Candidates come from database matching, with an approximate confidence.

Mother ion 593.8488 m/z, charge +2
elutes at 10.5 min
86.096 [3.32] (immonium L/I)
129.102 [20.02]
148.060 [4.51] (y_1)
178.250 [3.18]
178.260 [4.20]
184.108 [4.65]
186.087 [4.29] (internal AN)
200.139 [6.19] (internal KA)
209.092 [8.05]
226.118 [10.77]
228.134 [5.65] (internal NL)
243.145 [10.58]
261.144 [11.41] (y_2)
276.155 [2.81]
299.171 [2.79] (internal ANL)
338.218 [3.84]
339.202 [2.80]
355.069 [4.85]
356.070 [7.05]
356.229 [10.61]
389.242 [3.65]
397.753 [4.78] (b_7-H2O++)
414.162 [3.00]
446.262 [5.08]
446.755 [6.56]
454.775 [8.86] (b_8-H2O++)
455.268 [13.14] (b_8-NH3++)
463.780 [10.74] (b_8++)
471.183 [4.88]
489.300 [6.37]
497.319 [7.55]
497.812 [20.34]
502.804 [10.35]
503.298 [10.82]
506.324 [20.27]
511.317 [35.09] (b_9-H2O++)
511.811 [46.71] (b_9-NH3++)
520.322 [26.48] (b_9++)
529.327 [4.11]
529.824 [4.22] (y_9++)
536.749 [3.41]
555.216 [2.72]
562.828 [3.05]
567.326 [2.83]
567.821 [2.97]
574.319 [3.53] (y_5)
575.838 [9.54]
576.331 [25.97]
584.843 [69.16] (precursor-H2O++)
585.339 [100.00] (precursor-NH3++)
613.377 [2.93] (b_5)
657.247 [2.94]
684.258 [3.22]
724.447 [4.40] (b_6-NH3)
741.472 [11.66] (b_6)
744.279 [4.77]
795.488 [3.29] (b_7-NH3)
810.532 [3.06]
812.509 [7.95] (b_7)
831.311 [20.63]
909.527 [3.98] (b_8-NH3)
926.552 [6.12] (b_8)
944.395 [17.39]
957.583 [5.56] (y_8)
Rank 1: QTKRVKANLE (high)
PTMs: none; Elemental formula: C50H91N17O16; Monoisotopic mass: 1185.6830 Da; Precursor error: +0.1 ppm; Bond coverage: 7 of 9; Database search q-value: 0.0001; From protein: Myosin-9 (MYH9, P35579); Location: 1207-1216; Neutral mass: 1185.683 Da; Order taken from the database: K3-V5

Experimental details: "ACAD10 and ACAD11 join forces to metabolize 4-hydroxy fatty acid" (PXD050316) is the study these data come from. The analysed material came from Homo sapiens. The enzyme used for digestion was Glu-C. Instrument and fragmentation method: Orbitrap Fusion Lumos, HCD.